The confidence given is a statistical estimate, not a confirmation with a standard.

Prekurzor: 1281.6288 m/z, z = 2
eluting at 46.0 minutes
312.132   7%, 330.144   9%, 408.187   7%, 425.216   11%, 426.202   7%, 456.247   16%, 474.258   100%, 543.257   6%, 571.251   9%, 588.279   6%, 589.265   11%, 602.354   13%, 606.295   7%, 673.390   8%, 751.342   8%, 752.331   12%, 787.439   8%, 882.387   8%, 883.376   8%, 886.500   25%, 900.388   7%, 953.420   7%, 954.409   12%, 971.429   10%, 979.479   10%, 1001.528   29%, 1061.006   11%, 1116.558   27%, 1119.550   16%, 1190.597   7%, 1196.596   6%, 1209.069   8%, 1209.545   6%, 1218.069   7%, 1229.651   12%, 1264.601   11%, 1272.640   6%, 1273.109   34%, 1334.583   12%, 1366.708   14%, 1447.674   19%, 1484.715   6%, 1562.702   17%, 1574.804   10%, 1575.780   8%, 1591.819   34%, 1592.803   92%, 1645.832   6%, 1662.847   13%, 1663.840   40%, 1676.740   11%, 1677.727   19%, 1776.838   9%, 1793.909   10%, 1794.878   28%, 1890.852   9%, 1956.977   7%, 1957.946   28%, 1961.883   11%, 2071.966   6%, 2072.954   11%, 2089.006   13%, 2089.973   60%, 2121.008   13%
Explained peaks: 474.258 y4, 602.354 y5, 673.390 y6, 787.439 y7, 886.500 y8, 1001.528 y9, 1591.819 y14, 1662.847 y15, 1793.909 y16, 1956.977 y17, 330.144 b4, 606.295 b6, 900.388 b8, 971.429 b9, 1334.583 b12, 1447.674 b13, 1676.740 b15, 2089.006 b19, 456.247 y4-H2O, 1574.804 y14-NH3, 1645.832 y15-NH3, 1776.838 y16-NH3, 312.132 b4-H2O, 425.216 b5-H2O, 426.202 b5-NH3, 588.279 b6-H2O, 589.265 b6-NH3, 751.342 b7-H2O, 752.331 b7-NH3, 882.387 b8-H2O, 883.376 b8-NH3, 953.420 b9-H2O, 954.409 b9-NH3, 2071.966 b19-NH3, 1273.109 parent-NH3++, 2072.954 b19-NH3 iso1
Shortlist:
1. NGGTLYYMAPEHLNDVNAKPTEK	99%
Formula: C112H172N30O37S; Theoretical neutral mass: 2561.2220 Da; Mass error: +8.2 ppm; Share of listed intensity explained: 52%; Cleavages seen: 13 of 22; Observed mass: 2561.243 Da; Residues whose order the peaks leave open: N1-T4, L5-Y6, P10-H12, P20-K23

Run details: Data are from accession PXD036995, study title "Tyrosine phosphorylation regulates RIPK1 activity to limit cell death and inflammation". Taxonomy: Homo sapiens. Experimental condition: strain: HEK293T; material: cells; genotype: overexpression of Flag-tagged human RIPK1; treatment: anti-Flag pull-down of Flag-RIPK1; extract: anti-Flag immunoprecipitate, in-gel tryptic digest. Digestion of the proteins employed trypsin. Instrument = Orbitrap Fusion; fragmentation = HCD.